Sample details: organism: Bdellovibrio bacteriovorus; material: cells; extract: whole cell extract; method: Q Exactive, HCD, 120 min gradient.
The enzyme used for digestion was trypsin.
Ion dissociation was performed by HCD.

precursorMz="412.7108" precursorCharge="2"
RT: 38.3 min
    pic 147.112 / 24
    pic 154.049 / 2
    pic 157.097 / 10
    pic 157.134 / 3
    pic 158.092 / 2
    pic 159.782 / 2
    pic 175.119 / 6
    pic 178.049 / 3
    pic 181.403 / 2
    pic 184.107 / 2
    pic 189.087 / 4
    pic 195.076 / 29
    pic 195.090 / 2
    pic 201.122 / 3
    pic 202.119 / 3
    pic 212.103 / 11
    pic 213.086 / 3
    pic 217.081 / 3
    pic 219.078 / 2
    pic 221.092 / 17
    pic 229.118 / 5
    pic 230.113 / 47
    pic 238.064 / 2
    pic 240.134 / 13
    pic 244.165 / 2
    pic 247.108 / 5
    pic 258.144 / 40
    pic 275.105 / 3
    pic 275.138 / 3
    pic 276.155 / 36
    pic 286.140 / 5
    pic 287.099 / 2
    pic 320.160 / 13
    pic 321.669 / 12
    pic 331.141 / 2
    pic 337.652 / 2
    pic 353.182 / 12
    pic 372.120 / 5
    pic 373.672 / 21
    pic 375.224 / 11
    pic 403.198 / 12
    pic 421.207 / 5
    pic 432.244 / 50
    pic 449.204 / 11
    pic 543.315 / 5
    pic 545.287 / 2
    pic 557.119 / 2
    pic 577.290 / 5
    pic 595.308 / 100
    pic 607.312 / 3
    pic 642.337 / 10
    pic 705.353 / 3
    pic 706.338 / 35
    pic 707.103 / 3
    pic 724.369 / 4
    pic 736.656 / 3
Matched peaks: y1 +K 147.112; y2 +E 276.155; y3 +V 375.224; y4 +G 432.244; y5 +Y 595.308; b2 +TQ 230.113; y2-H2O 258.144; y6-H2O 705.353; y6-NH3 706.338; y6-H2O^2+ 353.182; b2-H2O 212.103; b2-NH3 213.086; a2 202.119; int(GV) 157.097; int(VE-CO) 201.122; int(YG) 221.092; int(VE) 229.118; int(GVE) 286.140; int(YGV) 320.160; int(YGVE) 449.204
Shortlist:
  TQYGVEK [0.99]
PTMs: none
Formula: C36H57N9O13
Precursor mass error: -0.6 ppm
Share of listed intensity explained: 70%
Backbone bonds with an ion: 5 of 6
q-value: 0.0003
Protein match: Capsular polysaccharide synthesis enzyme Cap8M (capM, Q6MMD7)
Location: 124-130
Taxon: Bdellovibrio bacteriovorus
Order not fixed by the main ion series: T1-Q2